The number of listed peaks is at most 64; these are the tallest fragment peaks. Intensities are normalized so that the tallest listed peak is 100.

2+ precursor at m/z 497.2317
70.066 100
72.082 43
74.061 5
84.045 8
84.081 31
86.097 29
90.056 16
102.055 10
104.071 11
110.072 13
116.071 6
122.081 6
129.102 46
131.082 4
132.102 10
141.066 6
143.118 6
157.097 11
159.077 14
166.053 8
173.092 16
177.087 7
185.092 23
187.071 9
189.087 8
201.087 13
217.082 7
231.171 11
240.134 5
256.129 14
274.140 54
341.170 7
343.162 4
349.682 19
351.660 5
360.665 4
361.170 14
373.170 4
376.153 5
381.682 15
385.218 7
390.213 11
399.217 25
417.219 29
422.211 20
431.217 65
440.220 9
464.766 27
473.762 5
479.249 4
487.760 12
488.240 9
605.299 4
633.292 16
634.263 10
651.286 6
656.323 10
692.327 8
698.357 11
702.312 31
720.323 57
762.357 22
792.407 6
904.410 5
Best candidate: KEM(ox)EVSPSA
Conf.: high, 99%
Calculated mass: 992.4485 Da
Precursor mass error: +0.4 ppm
Backbone bonds with an ion: 4 of 8
Protein's organism: Homo sapiens
Precursor neutral mass: 992.449 Da
Fragment annotation: immonium P = 70.066; b6 = 720.323; y3 = 274.140; immonium V = 72.082; immonium K-NH3 = 84.081; b6-H2O = 702.312; b5 = 633.292; y1 = 90.056; y4 = 361.170; y3-H2O = 256.129; y2-H2O = 159.077; immonium E = 102.055; b6-CH4SO = 656.323; immonium E-H2O = 84.045; a6 = 692.327; y2 = 177.087; b8 = 904.410; b6-H2O++ = 351.660; b2-H2O = 240.134; internal M(ox)EV = 376.153; b6++ = 360.665; a5 = 605.299; y4-H2O = 343.162

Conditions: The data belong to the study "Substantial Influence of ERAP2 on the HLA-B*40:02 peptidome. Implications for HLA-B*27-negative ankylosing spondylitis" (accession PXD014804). The sample comes from Homo sapiens. The sample: strain: HMy2.C1R transfected with HLA-B*40:02; material: B lymphoblastoid cells; extract: HLA class I-bound peptides (W6/32 immunoaffinity, acid elution). No protease was used to prepare these peptides. Acquired on Q Exactive with HCD.